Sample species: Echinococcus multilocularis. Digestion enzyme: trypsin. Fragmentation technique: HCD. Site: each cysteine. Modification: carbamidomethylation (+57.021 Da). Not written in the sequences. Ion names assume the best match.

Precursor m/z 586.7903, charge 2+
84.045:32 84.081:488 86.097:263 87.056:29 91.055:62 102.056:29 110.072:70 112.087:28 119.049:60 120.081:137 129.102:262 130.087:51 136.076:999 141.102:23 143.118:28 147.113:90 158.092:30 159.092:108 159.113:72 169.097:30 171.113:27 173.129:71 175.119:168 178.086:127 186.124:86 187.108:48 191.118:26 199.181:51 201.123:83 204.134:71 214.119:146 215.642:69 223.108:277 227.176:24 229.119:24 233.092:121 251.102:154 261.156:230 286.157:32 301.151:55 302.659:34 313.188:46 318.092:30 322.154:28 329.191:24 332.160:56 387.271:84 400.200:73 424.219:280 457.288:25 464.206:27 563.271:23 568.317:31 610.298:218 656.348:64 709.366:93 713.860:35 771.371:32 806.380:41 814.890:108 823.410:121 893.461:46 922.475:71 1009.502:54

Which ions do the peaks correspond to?
147.113 y1+; 204.134 y2+; 261.156 y3+; 424.219 y4+; 610.298 y5+; 709.366 y6+; 823.410 y7+; 922.475 y8+; 1009.502 y9+; 251.102 b2+; 129.102 y1-H2O+; 130.087 y1-NH3+; 186.124 y2-H2O+; 187.108 y2-NH3+; 806.380 y7-NH3+; 233.092 b2-H2O+; 332.160 b3-H2O+; 223.108 a2+; 214.119 int VN; 286.157 int VW; 301.151 int SVN; 313.188 int VNV; 400.200 int NVW; 84.081 imm(K-NH3); 87.056 imm(N); 136.076 imm(Y); 159.092 imm(W)

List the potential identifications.
  YSVNVWYGGK (prob. 0.99)

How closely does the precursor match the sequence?
Error in ppm: -0.1 (calculated m/z 586.7904).

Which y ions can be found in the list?
y1, y2, y3, y4, y5, y6, y7, y8 and y9.

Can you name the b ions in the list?
b2.